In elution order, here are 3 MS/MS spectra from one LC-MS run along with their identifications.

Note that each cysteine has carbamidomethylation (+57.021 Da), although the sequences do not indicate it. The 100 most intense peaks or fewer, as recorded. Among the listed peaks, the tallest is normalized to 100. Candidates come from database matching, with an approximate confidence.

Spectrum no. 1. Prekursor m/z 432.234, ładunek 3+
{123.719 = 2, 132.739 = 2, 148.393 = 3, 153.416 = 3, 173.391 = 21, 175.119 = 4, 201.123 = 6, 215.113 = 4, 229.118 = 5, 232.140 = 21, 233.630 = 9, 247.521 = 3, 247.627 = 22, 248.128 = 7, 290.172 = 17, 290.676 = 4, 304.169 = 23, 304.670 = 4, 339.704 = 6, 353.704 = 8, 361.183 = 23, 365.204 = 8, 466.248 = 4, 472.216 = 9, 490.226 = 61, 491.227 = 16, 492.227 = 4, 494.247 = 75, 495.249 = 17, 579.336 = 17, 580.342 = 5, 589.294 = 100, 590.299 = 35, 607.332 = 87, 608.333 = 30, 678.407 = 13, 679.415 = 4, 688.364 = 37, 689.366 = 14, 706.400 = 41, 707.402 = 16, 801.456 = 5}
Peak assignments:
175.119  y1
232.140  y2
361.183  y3
490.226  y4
589.294  y5
688.364  y6
365.204  b3
494.247  b4
247.627  b4++
607.332  b5
304.169  b5++
706.400  b6
353.704  b6++
215.113  y2-NH3
472.216  y4-H2O
579.336  a5
678.407  a6
201.123  internal VE-CO
229.118  internal VE
248.128  b4++ isotope
304.670  b5++ isotope
491.227  y4 isotope
492.227  y4 2nd isotope
495.249  b4 isotope
580.342  a5 isotope
590.299  y5 isotope
608.333  b5 isotope
679.415  a6 isotope
689.366  y6 isotope
707.402  b6 isotope
Best hit: RHAEIVVEEGR
P(correct): 99%
Not ruled out: n/a
Formula: C54H91N19O18; Matched intensity: 90%; Backbone bonds with an ion: 8 of 10; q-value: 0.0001; Source protein: Oxoglutarate dehydrogenase inhibitor (odhI, A0A0D8FTU9)

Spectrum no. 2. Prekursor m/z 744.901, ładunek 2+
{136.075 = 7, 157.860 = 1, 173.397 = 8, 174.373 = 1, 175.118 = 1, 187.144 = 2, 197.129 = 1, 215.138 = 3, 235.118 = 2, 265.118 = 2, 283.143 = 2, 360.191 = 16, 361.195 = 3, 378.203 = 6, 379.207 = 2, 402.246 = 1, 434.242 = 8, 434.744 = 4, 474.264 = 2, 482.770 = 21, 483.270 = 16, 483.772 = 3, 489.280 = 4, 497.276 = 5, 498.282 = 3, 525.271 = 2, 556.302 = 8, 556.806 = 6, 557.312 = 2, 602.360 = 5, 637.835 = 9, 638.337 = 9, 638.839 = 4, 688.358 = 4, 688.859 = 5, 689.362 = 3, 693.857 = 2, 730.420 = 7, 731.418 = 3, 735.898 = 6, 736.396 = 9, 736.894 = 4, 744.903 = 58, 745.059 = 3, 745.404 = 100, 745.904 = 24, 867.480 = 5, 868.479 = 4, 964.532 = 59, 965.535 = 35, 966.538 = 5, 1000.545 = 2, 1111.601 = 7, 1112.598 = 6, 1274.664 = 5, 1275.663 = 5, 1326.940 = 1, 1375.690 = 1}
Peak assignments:
175.118  y1
402.246  y4
489.280  y5
602.360  y6
730.420  y7
867.480  y8
434.242  y8++
964.532  y9
482.770  y9++
1111.601  y10
556.302  y10++
1274.664  y11
637.835  y11++
688.358  y12++
215.138  b2
378.203  b3
525.271  b4
197.129  b2-H2O
360.191  b3-H2O
187.144  a2
497.276  a4
735.898  p-H2O++
744.903  p++
235.118  internal PH
265.118  internal TY
379.207  internal HQL
136.075  Y immonium
361.195  b3-H2O isotope
434.744  y8++ isotope
483.270  y9++ isotope
483.772  y9++ 2nd isotope
498.282  a4 isotope
556.806  y10++ isotope
557.312  y10++ 2nd isotope
638.337  y11++ isotope
638.839  y11++ 2nd isotope
688.859  y12++ isotope
689.362  y12++ 2nd isotope
731.418  y7 isotope
736.396  p-H2O++ isotope
736.894  p-H2O++ 2nd isotope
745.404  p++ isotope
745.904  p++ 2nd isotope
868.479  y8 isotope
965.535  y9 isotope
966.538  y9 2nd isotope
1112.598  y10 isotope
1275.663  y11 isotope
Best hit: LTYFPHQLSGGLR
P(correct): 99%
Not ruled out: n/a
Formula: C69H105N19O18; Matched intensity: 96%; Backbone bonds with an ion: 10 of 12; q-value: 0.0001; Source protein: Glutathione import ATP-binding protein GsiA (gsiA2, A0A0D8FYC1)

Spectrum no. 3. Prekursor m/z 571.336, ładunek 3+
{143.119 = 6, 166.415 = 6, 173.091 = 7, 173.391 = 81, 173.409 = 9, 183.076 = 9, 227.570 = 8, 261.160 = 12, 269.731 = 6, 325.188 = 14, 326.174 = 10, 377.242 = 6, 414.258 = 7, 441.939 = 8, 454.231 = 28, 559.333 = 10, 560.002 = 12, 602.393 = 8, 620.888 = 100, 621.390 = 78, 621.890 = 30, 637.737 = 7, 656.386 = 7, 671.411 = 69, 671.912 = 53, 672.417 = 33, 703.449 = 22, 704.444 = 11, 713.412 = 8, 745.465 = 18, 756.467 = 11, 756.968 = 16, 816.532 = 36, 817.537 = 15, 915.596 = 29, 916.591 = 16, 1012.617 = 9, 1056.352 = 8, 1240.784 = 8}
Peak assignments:
602.393  y5
703.449  y6
816.532  y7
915.596  y8
1240.784  y11
620.888  y11++
671.411  y12++
756.467  y14++
183.076  b2-H2O
454.231  b5-H2O
173.091  a2
326.174  internal PDI
621.390  y11++ isotope
621.890  y11++ 2nd isotope
671.912  y12++ isotope
672.417  y12++ 2nd isotope
756.968  y14++ isotope
817.537  y7 isotope
Best hit: EAGLTPDIVLTSVLKR
P(correct): 90%
Not ruled out: n/a
Formula: C76H134N20O24; Matched intensity: 67%; Backbone bonds with an ion: 7 of 15; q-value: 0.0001; Source protein: 2,3-bisphosphoglycerate-dependent phosphoglycerate mutase (gpmA, A0A0D8FVC7)

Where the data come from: The sample derives from Ferrimicrobium acidiphilum DSM 19497. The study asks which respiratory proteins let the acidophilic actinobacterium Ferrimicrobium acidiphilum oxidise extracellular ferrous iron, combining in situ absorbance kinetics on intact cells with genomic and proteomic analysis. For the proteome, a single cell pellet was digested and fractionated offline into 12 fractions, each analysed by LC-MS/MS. Conditions of this sample: run type: fraction series; strain: DSM 19497; material: cells; fraction: basic reverse phase fraction 02. Peptides were produced with trypsin as the protease. Spectra from Orbitrap Fusion, fragmentation method HCD.